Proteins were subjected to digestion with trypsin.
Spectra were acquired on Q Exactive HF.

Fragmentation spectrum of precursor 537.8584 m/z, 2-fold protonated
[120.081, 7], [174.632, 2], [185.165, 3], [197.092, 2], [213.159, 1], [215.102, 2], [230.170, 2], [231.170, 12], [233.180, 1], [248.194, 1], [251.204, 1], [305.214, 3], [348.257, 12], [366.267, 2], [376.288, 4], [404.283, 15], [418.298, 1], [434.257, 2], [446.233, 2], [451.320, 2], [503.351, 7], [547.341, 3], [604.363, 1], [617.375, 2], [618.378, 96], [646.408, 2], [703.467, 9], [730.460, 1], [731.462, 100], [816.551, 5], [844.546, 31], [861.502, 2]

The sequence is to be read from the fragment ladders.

Neutral mass 1073.702 Da (precursor m/z 537.8584, 2+).

b series, N-terminal end first, starting from the mass of a proton (1.007):
b1 404.283: +403.276 = V with the terminal +304.21
b2 503.351: +99.068 = V
b3 618.378: +115.027 = D
b4 731.462: +113.084 = L/I
b5 844.546: +113.084 = L/I
From the last b ion up to MH+ less water: 212.15 = a gap (could be L/I + V, in either order)

Result: [+304.2071]-VVDLL[gap 212.15], incomplete where a mass is shown. Mass does not tell L from I, so L stands for either.

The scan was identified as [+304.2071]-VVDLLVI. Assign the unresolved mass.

212.15: VI, 212.152 by calculation
Its calculated mass is 1073.702 Da, and the precursor gives 1073.702.

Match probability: 0.95
Ions assigned:
y2-H2O	213.16
internal VD	215.10
y2	231.17
tag ion	305.21
a1	376.29
b1	404.28
b2	503.35
b3	618.38
a4	703.47
b4	731.46
a5	816.55
b5	844.55